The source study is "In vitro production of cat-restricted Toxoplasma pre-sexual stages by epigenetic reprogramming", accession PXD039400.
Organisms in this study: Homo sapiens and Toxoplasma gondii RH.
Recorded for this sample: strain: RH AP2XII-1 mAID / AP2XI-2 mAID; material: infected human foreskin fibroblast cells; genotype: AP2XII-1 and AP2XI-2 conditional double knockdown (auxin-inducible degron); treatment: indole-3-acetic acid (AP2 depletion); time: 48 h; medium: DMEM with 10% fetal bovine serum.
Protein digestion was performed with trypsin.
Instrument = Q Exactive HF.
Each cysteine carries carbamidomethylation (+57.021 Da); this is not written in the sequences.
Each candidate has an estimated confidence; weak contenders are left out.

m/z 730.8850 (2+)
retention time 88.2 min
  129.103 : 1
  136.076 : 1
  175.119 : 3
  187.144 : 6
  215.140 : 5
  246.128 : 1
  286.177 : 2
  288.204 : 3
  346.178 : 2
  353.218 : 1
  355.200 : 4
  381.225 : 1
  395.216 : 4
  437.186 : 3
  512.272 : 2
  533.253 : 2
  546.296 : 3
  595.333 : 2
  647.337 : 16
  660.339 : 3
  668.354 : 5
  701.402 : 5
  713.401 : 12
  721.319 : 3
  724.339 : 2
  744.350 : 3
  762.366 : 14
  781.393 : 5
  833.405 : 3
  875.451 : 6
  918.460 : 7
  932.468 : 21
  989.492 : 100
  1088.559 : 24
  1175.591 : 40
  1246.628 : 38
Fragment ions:
175.119: y1
288.204: y2
647.337: y5
762.366: y6
875.451: y7
932.468: y8
989.492: y9
1088.559: y10
1175.591: y11
1246.628: y12
215.140: b2
286.177: b3
744.350: y6-H2O
355.200: b4-H2O
187.144: a2
Leading candidate: TLASVGGIDTEEIR
P(correct): 99%
Other candidates: none close
PTMs: none; Elemental formula: C61H105N17O24; Monoisotopic mass: 1459.7518 Da; Intensity explained: 80%; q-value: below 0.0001; Stretches of unproven order: T1-L2, T10-E12